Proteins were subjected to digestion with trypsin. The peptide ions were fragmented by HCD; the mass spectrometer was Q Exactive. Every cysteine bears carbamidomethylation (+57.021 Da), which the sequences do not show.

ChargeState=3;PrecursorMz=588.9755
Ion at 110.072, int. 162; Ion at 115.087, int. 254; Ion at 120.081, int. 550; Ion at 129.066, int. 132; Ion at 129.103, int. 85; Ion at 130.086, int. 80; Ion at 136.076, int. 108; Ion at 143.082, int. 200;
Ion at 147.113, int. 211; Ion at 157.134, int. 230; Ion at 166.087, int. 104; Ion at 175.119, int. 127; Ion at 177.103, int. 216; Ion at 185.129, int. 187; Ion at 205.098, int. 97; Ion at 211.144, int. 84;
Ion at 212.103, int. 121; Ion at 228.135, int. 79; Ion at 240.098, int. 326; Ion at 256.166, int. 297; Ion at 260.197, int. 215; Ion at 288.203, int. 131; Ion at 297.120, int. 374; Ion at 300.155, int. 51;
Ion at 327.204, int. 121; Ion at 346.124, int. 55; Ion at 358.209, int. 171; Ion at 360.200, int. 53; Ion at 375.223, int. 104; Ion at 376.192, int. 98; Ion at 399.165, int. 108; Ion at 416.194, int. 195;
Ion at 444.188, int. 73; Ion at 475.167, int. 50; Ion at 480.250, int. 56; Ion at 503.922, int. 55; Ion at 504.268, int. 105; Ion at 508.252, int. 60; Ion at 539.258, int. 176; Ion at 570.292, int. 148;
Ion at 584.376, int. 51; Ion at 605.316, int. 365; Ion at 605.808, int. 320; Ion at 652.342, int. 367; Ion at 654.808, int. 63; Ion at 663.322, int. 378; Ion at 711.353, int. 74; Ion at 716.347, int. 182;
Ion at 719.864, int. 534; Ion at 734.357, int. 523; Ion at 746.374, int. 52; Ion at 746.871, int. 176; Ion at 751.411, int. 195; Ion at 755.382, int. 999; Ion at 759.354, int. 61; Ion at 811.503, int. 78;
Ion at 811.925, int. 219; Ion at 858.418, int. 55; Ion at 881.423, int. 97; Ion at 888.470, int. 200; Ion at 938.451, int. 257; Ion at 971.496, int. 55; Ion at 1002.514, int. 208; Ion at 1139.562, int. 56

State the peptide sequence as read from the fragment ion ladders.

The neutral mass of the precursor (m/z 588.9755, 3+) is 1763.905 Da.

y series, read from the C-terminus, starting from water plus a proton (19.018):
y1 175.119: +156.101 = R
y3 376.192: +201.073 = a gap, perhaps N + S
y4 539.258: +163.066 = Y
y5 652.342: +113.084 = L/I
y6 751.411: +99.069 = V
y7 888.470: +137.059 = H
y8 1002.514: +114.044 = N
y9 1139.562: +137.048 = H
Subtracting the last y ion from MH+: 625.35 = a stretch that the mass alone does not identify

b ladder from the N-terminus, baseline proton = 1.007:
b2 143.082: +142.075 = a mass that would fit A + A
b3 256.166: +113.084 = L/I
b4 327.204: +71.038 = A

From b 327.204, y 1139.562 and the neutral mass: 299.15 = a gap, perhaps L/I + W

So far the sequence reads <gap 142.075>LA<gap 299.15>HNHVLY<gap 201.073>R, with masses in place of the unread parts. Read L as L or I.

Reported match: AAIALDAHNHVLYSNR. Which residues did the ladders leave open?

142.075: AA, 142.074 by calculation
299.15: LDA, 299.148 by calculation
201.073: SN, 201.075 by calculation
The whole peptide comes to 1763.907 Da, against 1763.905 measured.

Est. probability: 99%
Explained peaks: [(110.072, "immonium H"), (115.087, "a2"), (136.076, "immonium Y"), (143.082, "b2"), (157.134, "int. AI-CO"), (175.119, "y1"), (185.129, "int. AI"), (256.166, "b3"), (300.155, "int. ALD"), (327.204, "b4"), (376.192, "y3"), (503.922, "y13+++"), (539.258, "y4"), (570.292, "y9++"), (605.808, "y10++"), (652.342, "y5"), (654.808, "y11-NH3++"), (663.322, "y11++"), (711.353, "y12-NH3++"), (719.864, "y12++"), (746.374, "y13-H2O++"), (746.871, "y13-NH3++"), (751.411, "y6"), (755.382, "y13++"), (811.925, "y14++"), (888.470, "y7"), (1002.514, "y8"), (1139.562, "y9")]